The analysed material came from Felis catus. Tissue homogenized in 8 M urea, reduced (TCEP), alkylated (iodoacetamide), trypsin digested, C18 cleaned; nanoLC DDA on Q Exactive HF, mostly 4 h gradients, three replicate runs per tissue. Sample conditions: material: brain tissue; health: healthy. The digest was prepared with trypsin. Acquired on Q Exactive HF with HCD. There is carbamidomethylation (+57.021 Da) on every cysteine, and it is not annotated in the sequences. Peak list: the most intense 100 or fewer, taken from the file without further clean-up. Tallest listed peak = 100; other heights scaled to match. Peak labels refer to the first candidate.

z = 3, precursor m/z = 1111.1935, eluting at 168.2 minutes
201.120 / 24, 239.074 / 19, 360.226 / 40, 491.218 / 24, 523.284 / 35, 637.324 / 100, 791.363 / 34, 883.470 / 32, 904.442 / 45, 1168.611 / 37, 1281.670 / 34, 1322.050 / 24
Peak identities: 360.226 [y3+], 523.284 [y4+], 637.324 [y5+], 791.363 [b7+], 883.470 [y7+], 904.442 [b8+], 1168.611 [y10+], 1281.670 [y11+]
Proposed peptide: KSEMESVLAQLDNYGQQELGDLFVNYNVK
Confidence in the match: fairly high, 90%
Chemical formula: C146H227N37O50S; Calculated monoisotopic mass: 3330.6078 Da; Share of listed intensity explained: 80%; Cleavages seen: 8 of 28; Neutral mass: 3330.559 Da; Residues the ladder does not order: K1-V7, A9-E18, G20-L22, F23-V24, N27-K29